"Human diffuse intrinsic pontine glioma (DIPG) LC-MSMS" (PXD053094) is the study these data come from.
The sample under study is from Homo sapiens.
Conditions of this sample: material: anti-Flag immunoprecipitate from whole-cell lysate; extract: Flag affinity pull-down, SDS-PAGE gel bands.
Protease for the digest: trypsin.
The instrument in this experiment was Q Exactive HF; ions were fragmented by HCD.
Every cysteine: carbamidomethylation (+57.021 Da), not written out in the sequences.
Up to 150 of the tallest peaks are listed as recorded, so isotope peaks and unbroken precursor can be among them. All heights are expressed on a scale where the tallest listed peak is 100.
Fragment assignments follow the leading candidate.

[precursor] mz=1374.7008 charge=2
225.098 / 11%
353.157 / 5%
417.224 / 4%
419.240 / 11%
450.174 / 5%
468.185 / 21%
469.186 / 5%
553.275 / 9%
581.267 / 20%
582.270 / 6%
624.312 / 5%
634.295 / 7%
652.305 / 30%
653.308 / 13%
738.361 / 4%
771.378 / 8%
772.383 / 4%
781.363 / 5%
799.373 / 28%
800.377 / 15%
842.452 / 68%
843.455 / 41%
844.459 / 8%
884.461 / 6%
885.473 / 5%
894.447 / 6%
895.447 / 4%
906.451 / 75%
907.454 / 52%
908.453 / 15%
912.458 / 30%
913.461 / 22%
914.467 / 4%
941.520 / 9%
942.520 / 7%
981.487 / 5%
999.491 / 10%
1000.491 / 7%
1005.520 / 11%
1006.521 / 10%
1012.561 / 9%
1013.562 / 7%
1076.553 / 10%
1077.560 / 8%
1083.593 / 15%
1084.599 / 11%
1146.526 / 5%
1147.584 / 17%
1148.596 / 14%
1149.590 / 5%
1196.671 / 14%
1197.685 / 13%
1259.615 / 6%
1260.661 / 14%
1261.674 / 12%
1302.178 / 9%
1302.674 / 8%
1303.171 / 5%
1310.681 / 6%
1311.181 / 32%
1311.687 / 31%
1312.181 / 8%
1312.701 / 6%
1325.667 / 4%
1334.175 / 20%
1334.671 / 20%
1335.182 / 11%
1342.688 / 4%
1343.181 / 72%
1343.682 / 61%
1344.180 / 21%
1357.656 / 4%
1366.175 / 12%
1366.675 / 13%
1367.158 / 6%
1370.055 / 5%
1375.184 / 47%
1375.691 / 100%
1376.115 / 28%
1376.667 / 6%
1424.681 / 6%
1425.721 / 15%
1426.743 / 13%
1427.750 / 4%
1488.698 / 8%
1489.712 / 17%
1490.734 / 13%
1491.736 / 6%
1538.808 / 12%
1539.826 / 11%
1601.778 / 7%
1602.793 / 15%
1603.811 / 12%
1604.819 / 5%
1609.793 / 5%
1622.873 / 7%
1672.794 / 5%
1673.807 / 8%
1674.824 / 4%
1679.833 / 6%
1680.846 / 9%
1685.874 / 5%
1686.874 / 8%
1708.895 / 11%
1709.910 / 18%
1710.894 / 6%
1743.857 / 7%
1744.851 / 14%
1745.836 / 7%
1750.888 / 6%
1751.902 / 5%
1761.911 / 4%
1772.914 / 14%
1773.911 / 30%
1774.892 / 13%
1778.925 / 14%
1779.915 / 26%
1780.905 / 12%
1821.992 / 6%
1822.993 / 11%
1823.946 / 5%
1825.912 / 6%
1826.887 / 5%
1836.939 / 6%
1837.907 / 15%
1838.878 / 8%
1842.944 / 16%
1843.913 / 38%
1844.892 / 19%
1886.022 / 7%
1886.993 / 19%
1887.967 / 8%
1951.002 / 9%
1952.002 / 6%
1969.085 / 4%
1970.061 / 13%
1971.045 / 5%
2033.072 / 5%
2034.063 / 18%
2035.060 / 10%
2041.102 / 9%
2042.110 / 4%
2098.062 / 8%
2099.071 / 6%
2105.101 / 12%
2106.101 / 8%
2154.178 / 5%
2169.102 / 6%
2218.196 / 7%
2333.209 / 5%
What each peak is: 419.240 y3, 738.361 y6, 906.451 y8, 1005.520 y9, 1076.553 y10, 1147.584 y11, 225.098 b2, 353.157 b3, 468.185 b4, 581.267 b5, 652.305 b6, 799.373 b7, 912.458 b8, 999.491 b9, 1146.526 b10, 1259.615 b11, 1601.778 b14, 1672.794 b15, 842.452 y8-CH4SO, 941.520 y9-CH4SO, 1012.561 y10-CH4SO, 1083.593 y11-CH4SO, 1685.874 y16-CH4SO, 450.174 b4-H2O, 634.295 b6-H2O, 781.363 b7-H2O, 894.447 b8-H2O, 981.487 b9-H2O, 1424.681 b13-CH4SO, 1679.833 b16-CH4SO, 553.275 a5, 624.312 a6, 771.378 a7, 884.461 a8, 1342.688 parent-CH4SO²⁺, 1366.175 parent-NH3²⁺, 469.186 b4 M+1, 582.270 b5 M+1, 653.308 b6 M+1, 772.383 a7 M+1, 800.377 b7 M+1, 843.455 y8-CH4SO M+1, 844.459 y8-CH4SO M+2, 885.473 a8 M+1, 895.447 b8-H2O M+1, 907.454 y8 M+1, 908.453 y8 M+2, 913.461 b8 M+1, 914.467 b8 M+2, 942.520 y9-CH4SO M+1, 1000.491 b9 M+1, 1006.521 y9 M+1, 1013.562 y10-CH4SO M+1, 1077.560 y10 M+1, 1084.599 y11-CH4SO M+1, 1148.596 y11 M+1, 1149.590 y11 M+2, 1366.675 parent-NH3²⁺ M+1, 1673.807 b15 M+1, 1674.824 b15 M+2, 1680.846 b16-CH4SO M+1, 1686.874 y16-CH4SO M+1
Top hit: HSQDLAFLSM(ox)LNDIAAVPATAM(ox)PFR (high, 90%)
Modified residues: oxidation on M10 and oxidation on M22; Elemental formula: C121H190N32O37S2; Mass error: +16.7 ppm; Explained intensity: 40%; Cleavages seen: 16 of 24; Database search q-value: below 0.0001; Source protein: Fatty acid synthase (FASN, P49327); Organism: Homo sapiens; Observed mass: 2747.387 Da; Residues the ladder does not order: H1-S2, N12-I14, P18-A19, T20-M22, P23-R25